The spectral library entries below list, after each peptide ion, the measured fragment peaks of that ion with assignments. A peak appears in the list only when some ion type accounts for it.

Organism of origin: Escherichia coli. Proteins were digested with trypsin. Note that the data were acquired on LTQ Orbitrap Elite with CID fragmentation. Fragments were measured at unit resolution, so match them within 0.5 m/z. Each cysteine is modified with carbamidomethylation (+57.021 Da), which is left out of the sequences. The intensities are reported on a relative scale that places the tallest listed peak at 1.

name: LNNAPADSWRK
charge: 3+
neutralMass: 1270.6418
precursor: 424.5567
mass_to_charge: [227.9, 413.1, 418.5, 430.1, 465.8, 522.7, 579.8]
ab: [0.27, 0.52, 0.59, 0.11, 0.24, 1.00, 0.49]
ion: ["b2", "b4", "precursor-H2O+++", "y7++", "y8++", "y9++", "y10++"]
How sure: 0.99

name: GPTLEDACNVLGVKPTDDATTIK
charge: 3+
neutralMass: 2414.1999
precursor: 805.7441
mass_to_charge: [480.3, 498.3, 623.3, 729.3, 786.5, 866.6, 902.0, 944.4, 945.4, 959.6, 961.3, 962.3, 1024.1, 1080.4, 1131.2]
ab: [0.10, 0.10, 0.13, 0.20, 0.12, 0.26, 0.22, 1.00, 0.29, 0.80, 0.42, 0.14, 0.95, 0.25, 0.27]
ion: ["b5-H2O", "b5", "y12++", "y14++", "y15++", "y16++", "y17++", "y9-NH3", "y9-NH3 iso1", "y18++", "y9", "y9 iso1", "y19++", "y20++", "y21++"]
How sure: 0.99

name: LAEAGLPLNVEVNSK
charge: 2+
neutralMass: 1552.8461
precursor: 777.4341
mass_to_charge: [348.2, 442.1, 447.3, 527.2, 537.2, 555.2, 556.1, 576.2, 685.4, 789.3, 978.6, 979.4, 999.4, 1000.4, 1112.5, 1169.5, 1170.6, 1240.6, 1241.6]
ab: [0.02, 0.05, 0.02, 0.12, 0.07, 0.29, 0.06, 0.07, 0.03, 0.03, 0.03, 0.02, 1.00, 0.48, 0.04, 0.09, 0.06, 0.04, 0.02]
ion: ["y3", "b5", "y4", "a6", "b6-H2O", "b6", "b6 iso1", "y5", "y13++", "y7", "b10", "b10 iso1", "y9", "y9 iso1", "y10", "y11", "y11 iso1", "y12", "y12 iso1"]
How sure: 0.99

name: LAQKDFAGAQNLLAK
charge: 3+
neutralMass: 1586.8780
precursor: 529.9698
mass_to_charge: [184.9, 218.0, 444.2, 451.7, 515.7, 558.3, 629.4, 686.3, 687.3, 702.3, 774.3, 797.4, 814.4]
ab: [0.18, 0.18, 0.17, 0.27, 0.19, 0.44, 0.18, 1.00, 0.29, 0.75, 0.45, 0.18, 0.42]
ion: ["b2", "y2", "y4", "b9++", "b10++", "y5", "b12++ or y12-H2O++", "y6", "y6 iso1", "y13++", "b7", "y8-NH3", "y8"]
How sure: 0.99

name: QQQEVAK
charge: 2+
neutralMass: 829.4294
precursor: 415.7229
mass_to_charge: [128.9, 146.9, 218.0, 239.9, 317.1, 368.0, 406.7, 407.3, 446.1, 497.0, 557.1, 574.2, 585.2, 596.0, 667.1]
ab: [0.03, 0.04, 0.13, 0.07, 0.07, 0.06, 1.00, 0.15, 0.07, 0.06, 0.04, 0.06, 0.11, 0.05, 0.03]
ion: ["y1-H2O", "y1", "y2", "b2-NH3", "y3", "b3-NH3", "precursor-H2O++", "precursor-NH3++", "y4", "b4-NH3", "y5-NH3", "y5", "a5", "b5-NH3", "b6-NH3"]
How sure: 0.99